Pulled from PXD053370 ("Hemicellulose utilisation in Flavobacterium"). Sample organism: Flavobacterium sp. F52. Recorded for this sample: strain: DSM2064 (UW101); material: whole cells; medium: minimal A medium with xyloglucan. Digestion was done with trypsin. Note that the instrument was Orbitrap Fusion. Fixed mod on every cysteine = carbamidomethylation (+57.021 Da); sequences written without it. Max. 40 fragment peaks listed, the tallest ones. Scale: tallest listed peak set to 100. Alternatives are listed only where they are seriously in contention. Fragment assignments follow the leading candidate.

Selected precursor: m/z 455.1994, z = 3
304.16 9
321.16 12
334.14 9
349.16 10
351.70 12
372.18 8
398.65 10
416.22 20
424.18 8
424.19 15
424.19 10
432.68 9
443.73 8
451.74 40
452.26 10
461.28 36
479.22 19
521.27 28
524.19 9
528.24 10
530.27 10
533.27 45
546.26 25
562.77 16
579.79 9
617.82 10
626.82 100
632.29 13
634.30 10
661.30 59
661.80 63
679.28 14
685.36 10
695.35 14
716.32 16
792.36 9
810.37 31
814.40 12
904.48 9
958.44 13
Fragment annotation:
479.22,y8^2
695.35,y6
792.36,y7-H2O
810.37,y7
Assignment: SGDFFDAENHPK
Conf.: 90%
Chemical formula: C60H82N16O21
Calculated monoisotopic mass: 1362.5840 Da
Explained intensity: 9%
Cleavages seen: 3 of 11
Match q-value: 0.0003
Neutral mass: 1362.576 Da
Order taken from the database: S1-F4, A7-K12